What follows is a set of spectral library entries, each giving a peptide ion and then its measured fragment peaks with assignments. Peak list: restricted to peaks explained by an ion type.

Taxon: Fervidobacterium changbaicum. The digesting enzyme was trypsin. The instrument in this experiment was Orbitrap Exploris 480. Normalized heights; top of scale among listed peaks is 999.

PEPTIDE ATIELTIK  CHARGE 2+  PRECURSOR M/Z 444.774
129.102 <257> <y1-H2O>
130.087 <165> <y1-NH3>
145.097 <867> <a2>
147.113 <331> <y1>
155.082 <108> <b2-H2O>
173.092 <507> <b2>
242.187 <40> <y2-H2O>
260.197 <311> <y2>
268.166 <93> <b3-H2O>
326.170 <207> <int(TIE-H2O)>
344.181 <198> <int(TIE)>
356.218 <81> <int(IEL)>
361.244 <326> <y3>
456.317 <63> <y4-H2O>
457.264 <150> <int(TIEL)>
474.329 <373> <y4>
585.359 <186> <y5-H2O>
603.371 <999> <y5>
698.445 <37> <y6-H2O>
716.455 <857> <y6>
817.502 <168> <y7>
Confidence: 0.99